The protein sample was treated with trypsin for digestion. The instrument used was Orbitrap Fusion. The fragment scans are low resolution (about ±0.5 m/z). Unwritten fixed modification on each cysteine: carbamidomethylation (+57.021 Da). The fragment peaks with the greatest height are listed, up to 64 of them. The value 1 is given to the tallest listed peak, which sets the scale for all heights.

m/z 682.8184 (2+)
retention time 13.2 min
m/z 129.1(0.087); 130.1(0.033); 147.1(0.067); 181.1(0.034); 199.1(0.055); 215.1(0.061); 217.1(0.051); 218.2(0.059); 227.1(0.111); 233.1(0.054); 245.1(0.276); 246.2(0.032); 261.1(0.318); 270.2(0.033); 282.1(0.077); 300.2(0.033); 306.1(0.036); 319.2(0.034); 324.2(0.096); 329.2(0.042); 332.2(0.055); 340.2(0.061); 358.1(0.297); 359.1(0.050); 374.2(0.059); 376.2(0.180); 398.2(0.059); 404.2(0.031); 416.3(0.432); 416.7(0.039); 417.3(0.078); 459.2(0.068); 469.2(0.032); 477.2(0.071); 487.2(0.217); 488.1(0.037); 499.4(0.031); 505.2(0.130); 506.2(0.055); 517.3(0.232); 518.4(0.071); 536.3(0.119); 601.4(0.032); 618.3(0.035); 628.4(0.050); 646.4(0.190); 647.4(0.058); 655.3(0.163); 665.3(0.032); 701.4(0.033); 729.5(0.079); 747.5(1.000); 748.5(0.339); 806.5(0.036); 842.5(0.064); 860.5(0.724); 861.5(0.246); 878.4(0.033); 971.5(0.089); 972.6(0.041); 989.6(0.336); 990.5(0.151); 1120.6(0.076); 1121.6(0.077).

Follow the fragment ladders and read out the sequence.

Converting the precursor at m/z 682.8184 (2+) to neutral mass gives 1363.622 Da.

y series (read from the C-terminus; start 19.018, water plus a proton):
y1 147.1: +128.1 = K/Q
y2 218.2: +71.1 = A
y3 319.2: +101.0 = T
y4 416.3: +97.1 = P
y5 517.3: +101.0 = T
y6 646.4: +129.1 = E
y7 747.5: +101.1 = T
y8 860.5: +113.0 = L/I
y9 989.6: +129.1 = E
y10 1120.6: +131.0 = M
Final y -> MH+: 244.0 = a gap (could be D + E, or F + P, or L/I + M, or M(+15.99) + P, in either order)

The b ladder begins at 1.007 (a proton) and is read from the N-terminus:
b2 245.1: +244.1 = a gap (could be D + E, or F + P, or L/I + M, or M(+15.99) + P, in either order)
b3 376.2: +131.1 = M
b4 505.2: +129.0 = E
b5 618.3: +113.1 = L/I

Together the steps give [244.1]MELTETPTA(K/Q), with each open stretch written as its mass. L = Leu or Ile.

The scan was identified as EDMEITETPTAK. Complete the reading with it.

244.1: ED, 244.070 by calculation
The whole peptide comes to 1363.618 Da, against 1363.622 measured.

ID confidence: near certain
Annotated peaks: y1-H2O = 129.1 | y1 = 147.1 | a2 = 217.1 | y2 = 218.2 | b2-H2O = 227.1 | b2 = 245.1 | y3 = 319.2 | b3-H2O = 358.1 | y7^2+ = 374.2 | b3 = 376.2 | y4-H2O = 398.2 | y4 = 416.3 | a4 = 477.2 | b4-H2O = 487.2 | y5-H2O = 499.4 | b4 = 505.2 | b4 13C = 506.2 | y5 = 517.3 | y5 13C = 518.4 | b5 = 618.3 | y6-H2O = 628.4 | y6 = 646.4 | y6 13C = 647.4 | b6-H2O = 701.4 | y7-H2O = 729.5 | y7 = 747.5 | y7 13C = 748.5 | y8-H2O = 842.5 | y8 = 860.5 | y8 13C = 861.5 | y9-H2O = 971.5 | y9 = 989.6 | y9 13C = 990.5 | y10 = 1120.6